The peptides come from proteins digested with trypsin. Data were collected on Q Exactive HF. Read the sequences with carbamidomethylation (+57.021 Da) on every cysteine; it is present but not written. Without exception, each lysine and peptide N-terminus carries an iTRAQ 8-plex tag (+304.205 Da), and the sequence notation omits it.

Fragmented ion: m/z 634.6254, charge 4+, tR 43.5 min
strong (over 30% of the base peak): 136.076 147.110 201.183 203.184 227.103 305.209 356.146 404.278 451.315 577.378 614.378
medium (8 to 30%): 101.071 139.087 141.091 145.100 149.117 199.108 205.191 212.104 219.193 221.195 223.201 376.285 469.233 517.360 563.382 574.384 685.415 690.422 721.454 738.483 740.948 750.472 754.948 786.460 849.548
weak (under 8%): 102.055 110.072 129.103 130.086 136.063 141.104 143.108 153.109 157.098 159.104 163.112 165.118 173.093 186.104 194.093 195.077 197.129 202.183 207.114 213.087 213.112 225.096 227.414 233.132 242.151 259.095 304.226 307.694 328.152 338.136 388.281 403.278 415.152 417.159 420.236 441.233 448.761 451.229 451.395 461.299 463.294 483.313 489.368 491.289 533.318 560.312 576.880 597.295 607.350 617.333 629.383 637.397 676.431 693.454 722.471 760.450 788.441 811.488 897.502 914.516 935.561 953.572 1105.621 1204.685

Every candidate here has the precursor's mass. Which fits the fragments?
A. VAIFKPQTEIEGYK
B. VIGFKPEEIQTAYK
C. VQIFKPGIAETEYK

The answer is VIGFKPEEIQTAYK, option B.

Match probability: 0.99
Fragment ions: immonium Q at 101.07 | immonium E at 102.06 | immonium Y at 136.08 | tag ion at 305.21 | y2++ at 307.69 | int PEE at 356.15 | a1+ at 376.29 | b1+ at 404.28 | y5-H2O++ at 448.76 | y1+ at 451.32 | a2+ at 489.37 | b2+ at 517.36 | b3+ at 574.38 | b5++ at 577.38 | y2+ at 614.38 | int GFK at 637.40 | y3+ at 685.42 | b7++ at 690.42 | a4+ at 693.45 | b4+ at 721.45 | int IGFK at 750.47 | b8++ at 754.95 | y4+ at 786.46 | int KPEE at 788.44 | b9++ at 811.49 | y5-NH3+ at 897.50 | y5+ at 914.52